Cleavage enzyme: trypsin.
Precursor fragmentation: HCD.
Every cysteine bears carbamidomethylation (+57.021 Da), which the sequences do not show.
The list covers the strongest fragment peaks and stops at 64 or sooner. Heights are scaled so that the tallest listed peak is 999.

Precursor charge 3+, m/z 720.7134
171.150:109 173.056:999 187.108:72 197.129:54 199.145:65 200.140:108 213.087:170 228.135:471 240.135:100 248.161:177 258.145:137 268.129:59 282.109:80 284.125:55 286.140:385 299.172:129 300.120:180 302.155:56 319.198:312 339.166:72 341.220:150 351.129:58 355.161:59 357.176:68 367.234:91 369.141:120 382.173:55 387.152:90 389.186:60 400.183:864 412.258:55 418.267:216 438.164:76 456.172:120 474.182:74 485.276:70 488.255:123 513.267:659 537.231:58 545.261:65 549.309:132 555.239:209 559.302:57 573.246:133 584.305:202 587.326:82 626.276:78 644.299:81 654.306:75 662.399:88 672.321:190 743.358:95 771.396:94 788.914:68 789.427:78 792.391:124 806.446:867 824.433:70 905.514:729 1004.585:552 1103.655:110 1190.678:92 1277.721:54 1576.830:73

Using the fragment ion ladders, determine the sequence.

A precursor at m/z 720.7134 with charge 3+ means a neutral mass of 2159.118 Da.

With water plus a proton (19.018) as the starting point, the y ladder from the C-terminus reads:
y2 248.161: +229.143 = a gap that may be K + T (this step gives no order)
y3 319.198: +71.037 = A
y4 418.267: +99.069 = V
y5 549.309: +131.042 = M
y? 806.446: +257.137 = a gap that may be E + K, or R + T (this step gives no order)
y? 905.514: +99.068 = V
y? 1004.585: +99.071 = V
y? 1103.655: +99.070 = V
y? 1190.678: +87.023 = S
y? 1277.721: +87.043 = S
y? 1576.830: +299.109 = a stretch of undetermined residues
Delta mass, final y ion to intact peptide (MH+): 583.30 = a stretch of undetermined residues

b-ion series, N-terminus onward, starting at 1.007 (a proton):
b? 173.056: +172.049 = a gap that may be D + G (this step gives no order)
b? 286.140: +113.084 = L/I
b? 400.183: +114.043 = N
b? 513.267: +113.084 = L/I
b? 584.305: +71.038 = A

The steps fix [172.049 Da]LNLA[299.109 Da]SSVVV[257.137 Da]MVA[229.143 Da], where a mass stands for residues that they leave open. Mass does not tell L from I, so L stands for either.

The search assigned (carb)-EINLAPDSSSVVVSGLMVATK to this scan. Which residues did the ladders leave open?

(carb)-E weighs 172.048, for the gap of 172.049.
PDS weighs 299.112, for the gap of 299.109.
SGL weighs 257.138, for the gap of 257.137.
TK weighs 229.143, for the gap of 229.143.
Total: 2159.114 Da calculated, 2159.118 Da from the precursor.

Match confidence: 99%
Fragment annotation: y2 +TK 248.161, y3 +A 319.198, y4 +V 418.267, y5 +M 549.309, y8 +SGL 806.446, y9 +V 905.514, y10 +V 1004.585, y11 +V 1103.655, y12 +S 1190.678, y13 +S 1277.721, y16 +PDS 1576.830, y16^2 788.914, y17^2 +A 824.433, b1 +(carb)-E 173.056, b2 +I 286.140, b3 +N 400.183, b4 +L 513.267, b5 +A 584.305, y8-17 789.427, b2-18 268.129, b3-18 382.173, a2 258.145, a4 485.276, int. VV-28 171.150, int. SV 187.108, int. VV 199.145, int. IN-28 200.140, int. PD 213.087, int. IN 228.135, int. PDS-18 282.109, int. APD 284.125, int. NLA 299.172, int. PDS 300.120, int. GLM 302.155, int. INL 341.220, int. PDSS 387.152, int. SGLM 389.186, int. INLA 412.258, int. PDSSS 474.182